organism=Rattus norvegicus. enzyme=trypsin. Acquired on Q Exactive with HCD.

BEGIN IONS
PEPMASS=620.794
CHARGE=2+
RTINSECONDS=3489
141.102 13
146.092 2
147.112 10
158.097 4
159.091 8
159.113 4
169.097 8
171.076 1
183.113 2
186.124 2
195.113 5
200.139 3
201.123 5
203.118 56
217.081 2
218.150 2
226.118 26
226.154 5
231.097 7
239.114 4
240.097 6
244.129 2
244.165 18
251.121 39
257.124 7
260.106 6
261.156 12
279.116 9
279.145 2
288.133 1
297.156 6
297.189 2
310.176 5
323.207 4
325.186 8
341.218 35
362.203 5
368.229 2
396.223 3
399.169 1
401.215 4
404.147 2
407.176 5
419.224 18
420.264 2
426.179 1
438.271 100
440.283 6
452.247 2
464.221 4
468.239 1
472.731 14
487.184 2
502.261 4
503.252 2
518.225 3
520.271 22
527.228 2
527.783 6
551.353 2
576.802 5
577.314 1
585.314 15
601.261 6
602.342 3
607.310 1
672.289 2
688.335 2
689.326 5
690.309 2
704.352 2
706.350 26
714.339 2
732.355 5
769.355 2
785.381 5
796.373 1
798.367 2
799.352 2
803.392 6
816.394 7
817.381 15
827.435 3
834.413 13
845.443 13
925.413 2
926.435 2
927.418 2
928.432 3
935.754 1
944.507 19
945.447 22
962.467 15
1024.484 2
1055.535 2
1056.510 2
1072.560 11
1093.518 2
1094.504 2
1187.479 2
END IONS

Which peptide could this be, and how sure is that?
FMQQWTGTNK, 0.99

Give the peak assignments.
147.112: y1
159.091: imm(W)
244.129: y2-NH3
251.121: a2
261.156: y2
279.116: b2
362.203: y3
401.215: y4-H2O
407.176: b3
419.224: y4
472.731: y8-H2O++
502.261: y5-H2O
520.271: y5
688.335: y6-H2O
689.326: y6-NH3
706.350: y6
816.394: y7-H2O
817.381: y7-NH3
834.413: y7
945.447: y8-NH3
962.467: y8
1093.518: y9

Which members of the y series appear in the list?
y1, y2, y3, y4, y5, y6, y7, y8 and y9.

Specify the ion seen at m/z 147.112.
The ion y1 gives the peak at m/z 147.112; it corresponds to the last residue (K), charge 1+.